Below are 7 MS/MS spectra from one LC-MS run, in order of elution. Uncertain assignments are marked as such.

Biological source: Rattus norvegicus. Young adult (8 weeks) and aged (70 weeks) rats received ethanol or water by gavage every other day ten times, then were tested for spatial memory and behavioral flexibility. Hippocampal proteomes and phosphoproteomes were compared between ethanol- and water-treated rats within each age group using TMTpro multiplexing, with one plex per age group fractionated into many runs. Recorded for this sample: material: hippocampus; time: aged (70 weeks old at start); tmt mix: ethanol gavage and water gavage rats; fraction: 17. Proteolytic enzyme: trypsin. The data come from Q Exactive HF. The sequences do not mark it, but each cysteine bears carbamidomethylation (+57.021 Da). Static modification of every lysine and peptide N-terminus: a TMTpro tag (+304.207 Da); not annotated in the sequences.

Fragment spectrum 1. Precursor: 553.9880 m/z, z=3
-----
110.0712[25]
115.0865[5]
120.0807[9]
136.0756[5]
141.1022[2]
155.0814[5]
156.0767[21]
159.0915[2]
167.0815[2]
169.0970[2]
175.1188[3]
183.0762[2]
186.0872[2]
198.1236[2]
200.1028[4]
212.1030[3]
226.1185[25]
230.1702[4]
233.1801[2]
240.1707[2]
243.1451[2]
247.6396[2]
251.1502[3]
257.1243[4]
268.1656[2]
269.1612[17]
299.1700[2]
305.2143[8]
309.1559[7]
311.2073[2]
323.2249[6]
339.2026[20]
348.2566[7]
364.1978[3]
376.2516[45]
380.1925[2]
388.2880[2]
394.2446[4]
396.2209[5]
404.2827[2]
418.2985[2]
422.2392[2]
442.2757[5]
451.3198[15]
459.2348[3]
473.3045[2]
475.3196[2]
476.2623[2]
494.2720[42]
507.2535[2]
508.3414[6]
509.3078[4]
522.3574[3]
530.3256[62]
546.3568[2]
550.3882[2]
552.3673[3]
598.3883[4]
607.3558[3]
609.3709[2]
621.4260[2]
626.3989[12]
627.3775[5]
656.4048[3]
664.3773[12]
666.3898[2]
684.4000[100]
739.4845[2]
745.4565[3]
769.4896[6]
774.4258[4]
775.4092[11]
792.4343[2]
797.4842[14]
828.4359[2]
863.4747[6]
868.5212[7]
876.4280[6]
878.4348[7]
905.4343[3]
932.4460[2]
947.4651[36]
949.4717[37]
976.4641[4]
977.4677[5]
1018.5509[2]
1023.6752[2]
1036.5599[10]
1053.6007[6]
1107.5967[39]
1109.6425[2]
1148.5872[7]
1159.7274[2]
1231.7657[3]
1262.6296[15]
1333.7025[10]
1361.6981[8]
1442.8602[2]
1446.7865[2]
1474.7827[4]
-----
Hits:
- APGPGLAQGLPQLH | 0.99
PTMs: only the fixed ones | Chemical formula: C69[13C]7H123N19[15N]2O20 | Mass error: -0.4 ppm | From protein: Leucine rich repeat containing 47 (Lrrc47, F1LT49) | Location: 87-100 | Protein's organism: Rattus norvegicus | Precursor neutral mass: 1658.942 Da | Termini: one end was not made by the enzyme | Residues whose order the peaks leave open: P11-Q12
Peak assignments: 110.0712: Imm-H; 155.0814: internal-PG; 156.0767: y(1); 186.0872: internal-QG; 198.1236: internal-PQ-CO; 200.1028: internal-AQ; 212.1030: internal-GPG; 226.1185: internal-PQ; 247.6396: y(4)++; 251.1502: y(2)-H2O; 257.1243: internal-AQG; 268.1656: internal-PGL; 269.1612: y(2); 299.1700: internal-QGL; 305.2143: whole tag; 309.1559: internal-PGPG; 339.2026: internal-LPQ; 348.2566: a(1); 376.2516: b(1); 380.1925: y(3)-NH3; 396.2209: internal-QGLP; 422.2392: internal-PGPGL; 473.3045: b(2); 476.2623: y(4)-H2O; 494.2720: y(4); 530.3256: b(3); 607.3558: y(5); 609.3709: b(4)-H2O; 627.3775: b(4); 656.4048: a(5); 664.3773: y(6); 666.3898: b(5)-H2O; 684.4000: b(5); 769.4896: a(6); 775.4092: y(7)-NH3; 792.4343: y(7); 797.4842: b(6); 863.4747: y(8); 868.5212: b(7); 1053.6007: b(9)

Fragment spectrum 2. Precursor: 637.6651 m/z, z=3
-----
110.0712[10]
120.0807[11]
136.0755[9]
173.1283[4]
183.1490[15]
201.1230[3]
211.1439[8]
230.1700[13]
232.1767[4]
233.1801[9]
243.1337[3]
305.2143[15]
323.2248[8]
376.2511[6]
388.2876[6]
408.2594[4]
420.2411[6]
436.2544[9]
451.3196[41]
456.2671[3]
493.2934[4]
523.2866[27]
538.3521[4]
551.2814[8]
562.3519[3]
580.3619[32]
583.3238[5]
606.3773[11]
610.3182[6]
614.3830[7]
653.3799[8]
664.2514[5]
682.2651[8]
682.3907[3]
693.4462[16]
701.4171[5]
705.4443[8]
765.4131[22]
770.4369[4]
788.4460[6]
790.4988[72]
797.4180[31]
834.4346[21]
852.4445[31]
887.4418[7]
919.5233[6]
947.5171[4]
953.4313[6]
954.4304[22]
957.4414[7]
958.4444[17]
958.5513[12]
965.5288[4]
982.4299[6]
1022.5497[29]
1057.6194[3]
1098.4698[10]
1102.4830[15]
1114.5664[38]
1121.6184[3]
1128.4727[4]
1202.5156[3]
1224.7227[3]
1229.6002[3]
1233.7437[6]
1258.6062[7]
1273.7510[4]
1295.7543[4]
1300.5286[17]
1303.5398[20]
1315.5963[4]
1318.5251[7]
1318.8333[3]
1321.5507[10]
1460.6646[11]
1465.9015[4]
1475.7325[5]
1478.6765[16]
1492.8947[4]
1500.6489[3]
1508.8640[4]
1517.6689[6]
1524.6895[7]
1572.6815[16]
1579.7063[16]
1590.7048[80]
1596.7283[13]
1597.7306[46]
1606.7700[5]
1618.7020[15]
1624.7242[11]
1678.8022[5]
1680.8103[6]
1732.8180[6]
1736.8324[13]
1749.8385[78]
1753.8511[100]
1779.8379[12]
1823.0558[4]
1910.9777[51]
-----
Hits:
- MFVDLNPDSDK + a sodium ion in place of a proton (+21.982 Da) (site open) | 0.40
Precursor neutral mass: 1909.973 Da
Peak assignments: 120.0807: Imm-F; 305.2143: whole tag; 408.2594: a(1); 436.2544: b(1); 451.3196: y(1); 583.3238: b(2); 653.3799: y(3); 682.3907: b(3); 797.4180: b(4); 887.4418: y(5); 1114.5664: y(7); 1229.6002: y(8); 1258.6062: b(8); 1460.6646: b(10); 1475.7325: y(10); 1910.9777: p

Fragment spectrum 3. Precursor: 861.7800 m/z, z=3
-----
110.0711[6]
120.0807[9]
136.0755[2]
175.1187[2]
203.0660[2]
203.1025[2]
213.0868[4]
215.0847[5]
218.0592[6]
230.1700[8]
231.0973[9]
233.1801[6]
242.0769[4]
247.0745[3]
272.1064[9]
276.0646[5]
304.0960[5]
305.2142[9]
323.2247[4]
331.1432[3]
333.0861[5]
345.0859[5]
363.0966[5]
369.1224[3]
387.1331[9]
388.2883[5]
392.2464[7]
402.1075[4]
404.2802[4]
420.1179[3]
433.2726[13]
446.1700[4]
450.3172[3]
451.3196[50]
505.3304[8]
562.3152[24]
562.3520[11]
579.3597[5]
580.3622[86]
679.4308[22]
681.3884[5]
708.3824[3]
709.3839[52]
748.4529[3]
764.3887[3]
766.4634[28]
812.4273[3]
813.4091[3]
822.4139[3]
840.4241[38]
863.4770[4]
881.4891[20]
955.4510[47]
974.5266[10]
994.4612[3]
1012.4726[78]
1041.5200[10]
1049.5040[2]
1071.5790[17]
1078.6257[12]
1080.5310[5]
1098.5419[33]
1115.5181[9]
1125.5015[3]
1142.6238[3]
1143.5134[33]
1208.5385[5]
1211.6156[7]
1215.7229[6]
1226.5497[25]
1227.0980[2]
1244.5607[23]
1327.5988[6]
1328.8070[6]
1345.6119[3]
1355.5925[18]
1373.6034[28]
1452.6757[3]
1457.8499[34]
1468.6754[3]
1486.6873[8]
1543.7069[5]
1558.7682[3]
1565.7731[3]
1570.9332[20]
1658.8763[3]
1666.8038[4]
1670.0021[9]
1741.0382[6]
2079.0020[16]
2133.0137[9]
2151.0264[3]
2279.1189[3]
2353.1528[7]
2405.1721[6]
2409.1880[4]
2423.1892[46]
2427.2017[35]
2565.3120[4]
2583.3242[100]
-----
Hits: no reliable match
Precursor neutral mass: 2582.318 Da

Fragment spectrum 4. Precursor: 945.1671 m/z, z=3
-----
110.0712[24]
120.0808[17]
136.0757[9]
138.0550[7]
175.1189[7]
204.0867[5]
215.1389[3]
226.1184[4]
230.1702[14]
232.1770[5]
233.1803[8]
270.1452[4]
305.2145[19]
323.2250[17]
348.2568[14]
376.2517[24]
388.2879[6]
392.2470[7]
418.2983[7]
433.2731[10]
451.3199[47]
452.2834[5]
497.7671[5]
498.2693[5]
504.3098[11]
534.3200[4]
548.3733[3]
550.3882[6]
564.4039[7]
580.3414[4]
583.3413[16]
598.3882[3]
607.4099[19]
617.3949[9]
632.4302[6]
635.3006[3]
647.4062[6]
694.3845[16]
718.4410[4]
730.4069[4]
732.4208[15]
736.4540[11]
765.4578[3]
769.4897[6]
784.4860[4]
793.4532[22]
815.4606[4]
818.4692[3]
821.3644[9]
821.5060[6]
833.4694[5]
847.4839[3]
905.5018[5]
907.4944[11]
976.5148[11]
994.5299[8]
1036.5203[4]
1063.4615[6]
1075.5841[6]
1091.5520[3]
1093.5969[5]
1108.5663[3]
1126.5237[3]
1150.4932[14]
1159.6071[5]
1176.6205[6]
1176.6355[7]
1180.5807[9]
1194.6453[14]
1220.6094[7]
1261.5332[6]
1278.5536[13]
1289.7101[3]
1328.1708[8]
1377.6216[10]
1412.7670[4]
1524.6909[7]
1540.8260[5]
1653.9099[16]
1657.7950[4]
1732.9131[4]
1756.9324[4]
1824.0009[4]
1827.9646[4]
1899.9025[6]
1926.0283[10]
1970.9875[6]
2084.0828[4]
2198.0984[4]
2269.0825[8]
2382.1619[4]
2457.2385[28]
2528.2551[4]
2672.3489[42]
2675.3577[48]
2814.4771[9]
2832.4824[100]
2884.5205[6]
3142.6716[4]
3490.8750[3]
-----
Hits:
- APQETYADIGGLDNQIQEIK plus a sodium ion in place of a proton (+21.982 Da), site not determined | 0.90
From protein: 26S proteasome regulatory subunit 4 (Psmc1, P62193) | Location: 179-198 | Protein's organism: Rattus norvegicus | Precursor neutral mass: 2832.479 Da
Peak assignments: 136.0757: Imm-Y; 305.2145: whole tag; 348.2568: a(1); 376.2517: b(1); 451.3199: y(1); 564.4039: y(2); 580.3414: y(7)-NH3++; 730.4069: b(4); 821.5060: y(4); 976.5148: b(6)-H2O; 1180.5807: b(8); 1220.6094: y(19)-H2O++; 1540.8260: y(11); 1653.9099: y(12); 1657.7950: b(13); 1899.9025: b(15)

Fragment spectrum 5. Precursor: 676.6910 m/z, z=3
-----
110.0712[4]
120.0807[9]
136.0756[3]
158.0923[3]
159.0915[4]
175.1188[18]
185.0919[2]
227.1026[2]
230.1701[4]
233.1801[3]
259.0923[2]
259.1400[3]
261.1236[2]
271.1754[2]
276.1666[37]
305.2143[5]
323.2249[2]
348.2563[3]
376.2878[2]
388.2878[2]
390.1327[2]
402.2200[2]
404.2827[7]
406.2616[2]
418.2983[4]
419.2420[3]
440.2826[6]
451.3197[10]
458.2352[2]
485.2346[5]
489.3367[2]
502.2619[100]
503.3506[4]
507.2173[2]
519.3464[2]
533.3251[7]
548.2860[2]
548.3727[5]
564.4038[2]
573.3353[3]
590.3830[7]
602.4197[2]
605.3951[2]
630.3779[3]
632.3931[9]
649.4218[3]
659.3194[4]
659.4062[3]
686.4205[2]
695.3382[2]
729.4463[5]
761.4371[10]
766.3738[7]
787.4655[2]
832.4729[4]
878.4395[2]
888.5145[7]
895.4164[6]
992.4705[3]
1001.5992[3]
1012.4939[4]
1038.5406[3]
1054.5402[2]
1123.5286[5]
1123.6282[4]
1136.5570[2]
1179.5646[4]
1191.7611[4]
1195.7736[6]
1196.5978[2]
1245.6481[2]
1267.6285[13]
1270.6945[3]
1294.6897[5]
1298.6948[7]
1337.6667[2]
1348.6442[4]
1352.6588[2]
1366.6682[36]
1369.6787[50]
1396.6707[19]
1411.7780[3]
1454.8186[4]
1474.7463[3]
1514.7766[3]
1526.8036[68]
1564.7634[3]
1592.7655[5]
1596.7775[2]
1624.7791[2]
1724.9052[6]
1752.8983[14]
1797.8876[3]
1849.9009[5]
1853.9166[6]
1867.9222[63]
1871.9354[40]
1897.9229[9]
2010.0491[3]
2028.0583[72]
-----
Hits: none found
Precursor neutral mass: 2027.051 Da

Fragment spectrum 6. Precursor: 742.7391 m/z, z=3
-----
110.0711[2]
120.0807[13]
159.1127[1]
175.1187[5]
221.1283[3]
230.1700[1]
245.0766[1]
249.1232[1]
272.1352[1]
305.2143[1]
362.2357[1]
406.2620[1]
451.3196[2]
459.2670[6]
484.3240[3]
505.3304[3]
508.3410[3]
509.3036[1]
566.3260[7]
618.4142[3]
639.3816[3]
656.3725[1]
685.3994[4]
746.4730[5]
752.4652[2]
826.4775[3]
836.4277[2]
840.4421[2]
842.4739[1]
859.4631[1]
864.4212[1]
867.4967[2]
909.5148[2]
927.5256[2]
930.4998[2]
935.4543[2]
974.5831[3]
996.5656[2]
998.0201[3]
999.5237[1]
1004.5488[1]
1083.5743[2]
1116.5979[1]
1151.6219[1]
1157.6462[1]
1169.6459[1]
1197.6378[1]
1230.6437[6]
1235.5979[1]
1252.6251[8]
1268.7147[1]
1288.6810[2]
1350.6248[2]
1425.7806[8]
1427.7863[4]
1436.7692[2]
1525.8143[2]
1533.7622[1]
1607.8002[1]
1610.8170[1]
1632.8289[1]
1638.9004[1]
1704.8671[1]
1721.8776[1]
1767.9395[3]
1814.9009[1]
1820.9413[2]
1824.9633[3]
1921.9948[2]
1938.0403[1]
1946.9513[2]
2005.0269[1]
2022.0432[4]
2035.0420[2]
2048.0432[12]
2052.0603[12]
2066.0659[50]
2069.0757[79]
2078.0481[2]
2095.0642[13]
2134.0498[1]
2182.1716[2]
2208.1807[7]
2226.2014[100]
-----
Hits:
- TVLQIDNSVASALEGINR + a sodium ion in place of a proton (+21.982 Da) (site open) | 0.90
From protein: Mitochondrial import receptor subunit TOM34 (Tomm34, Q3KRD5) | Location: 110-127 | Protein's organism: Rattus norvegicus | Precursor neutral mass: 2225.195 Da
Peak assignments: 175.1187: y(1); 272.1352: y(2)-NH3; 305.2143: whole tag; 406.2620: b(1); 459.2670: y(4); 505.3304: b(2); 618.4142: b(3); 746.4730: b(4); 859.4631: y(8); 930.4998: y(9); 996.5656: b(6); 1116.5979: y(11); 1169.6459: a(8); 1197.6378: b(8); 1230.6437: y(12); 1350.6248: y(13)-NH3; 1436.7692: b(11)-H2O; 1525.8143: b(12); 1638.9004: b(13); 1721.8776: y(16); 1767.9395: b(14); 1820.9413: y(17); 1824.9633: b(15); 1938.0403: b(16); 2226.2014: p

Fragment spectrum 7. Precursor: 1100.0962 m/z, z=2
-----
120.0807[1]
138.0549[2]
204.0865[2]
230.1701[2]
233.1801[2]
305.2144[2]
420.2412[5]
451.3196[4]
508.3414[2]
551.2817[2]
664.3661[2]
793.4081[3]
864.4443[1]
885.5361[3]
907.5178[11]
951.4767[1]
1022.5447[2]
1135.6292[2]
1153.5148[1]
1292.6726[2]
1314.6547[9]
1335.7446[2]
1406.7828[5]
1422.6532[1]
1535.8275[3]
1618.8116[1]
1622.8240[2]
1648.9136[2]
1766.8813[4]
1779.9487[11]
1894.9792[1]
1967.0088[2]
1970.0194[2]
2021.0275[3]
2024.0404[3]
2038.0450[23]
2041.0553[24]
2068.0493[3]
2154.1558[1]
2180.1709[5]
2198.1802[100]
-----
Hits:
- DMLEASILDTYLGK with a sodium ion in place of a proton (+21.982 Da); the site is not settled | 0.90
From protein: T-complex protein 1 subunit theta (Cct8, D4ACB8) | Location: 491-504 | Protein's organism: Rattus norvegicus | Precursor neutral mass: 2198.178 Da
Peak assignments: 305.2144: whole tag; 420.2412: b(1); 451.3196: y(1); 508.3414: y(2); 551.2817: b(2); 664.3661: b(3); 793.4081: b(4); 864.4443: b(5); 885.5361: y(5); 951.4767: b(6); 1022.5447: y(6); 1135.6292: y(7); 1314.6547: b(9); 1335.7446: y(9); 1406.7828: y(10); 1535.8275: y(11); 1648.9136: y(12); 1779.9487: y(13)